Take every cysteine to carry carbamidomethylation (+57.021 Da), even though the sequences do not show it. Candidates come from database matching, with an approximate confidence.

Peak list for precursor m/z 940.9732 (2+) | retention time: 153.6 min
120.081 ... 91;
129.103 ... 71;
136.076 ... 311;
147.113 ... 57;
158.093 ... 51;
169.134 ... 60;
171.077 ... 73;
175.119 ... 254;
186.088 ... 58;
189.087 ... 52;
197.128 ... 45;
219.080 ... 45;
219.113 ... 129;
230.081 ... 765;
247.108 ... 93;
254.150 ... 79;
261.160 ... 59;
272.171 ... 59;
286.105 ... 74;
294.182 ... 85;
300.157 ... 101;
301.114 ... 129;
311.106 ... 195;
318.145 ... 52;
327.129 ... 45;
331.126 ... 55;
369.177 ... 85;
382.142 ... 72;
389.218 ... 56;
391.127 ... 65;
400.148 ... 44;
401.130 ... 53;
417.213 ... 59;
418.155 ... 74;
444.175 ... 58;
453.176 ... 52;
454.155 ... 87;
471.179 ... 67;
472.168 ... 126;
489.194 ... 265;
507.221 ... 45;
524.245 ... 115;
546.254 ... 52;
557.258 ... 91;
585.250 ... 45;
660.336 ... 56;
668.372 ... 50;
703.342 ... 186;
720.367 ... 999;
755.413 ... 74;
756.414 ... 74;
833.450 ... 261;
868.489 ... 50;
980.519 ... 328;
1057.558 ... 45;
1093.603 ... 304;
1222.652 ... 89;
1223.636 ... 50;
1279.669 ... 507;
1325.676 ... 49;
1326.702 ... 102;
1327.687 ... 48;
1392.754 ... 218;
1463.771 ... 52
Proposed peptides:
1. STDNALGELFIPVGYER [99%]
Modifications: none
Chemical formula: C84H129N21O28
Calculated mass: 1879.9316 Da
Backbone bonds with an ion: 11 of 16
Source protein: Protease 3 (ptrA, B4F2F8)
Species: Proteus mirabilis
Measured neutral mass: 1879.932 Da
Residues whose order the peaks leave open: S1-T2, D3-N4, P12-V13, G14-E16
Matched peaks:
175.12 y1
524.25 y4
720.37 y6
833.45 y7
980.52 y8
1093.60 y9
1222.65 y10
1279.67 y11
1392.75 y12
189.09 b2
418.16 b4
489.19 b5
158.09 y1-NH3
507.22 y4-NH3
703.34 y6-NH3
171.08 b2-H2O
286.11 b3-H2O
400.15 b4-H2O
401.13 b4-NH3
471.18 b5-H2O
472.17 b5-NH3
585.25 b6-NH3
169.13 PV-CO internal
186.09 NA internal
197.13 PV internal
254.15 PVG internal
261.16 LF internal
300.16 LGE internal
301.11 DNA internal
331.13 TDN internal
417.21 PVGY internal
546.25 PVGYE internal
120.08 imm(F)
136.08 imm(Y)
Apparently also in the isolation window: YM(+15.99)AGDPTAGMLSGGFLFK/2 at m/z 939.94, with y1 147.11, y2 294.18, b2 311.11, b3 382.14, y6 668.37, y7 755.41, y8 868.49

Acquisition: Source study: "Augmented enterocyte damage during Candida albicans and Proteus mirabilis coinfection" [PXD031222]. Species in the dataset: Candida albicans and Proteus mirabilis HI4320. The sample: strain: HI4320; medium: KBM cell culture medium; treatment: none (unconditioned medium); time: 5 h. Proteins were digested with trypsin. Data were collected on Q Exactive HF.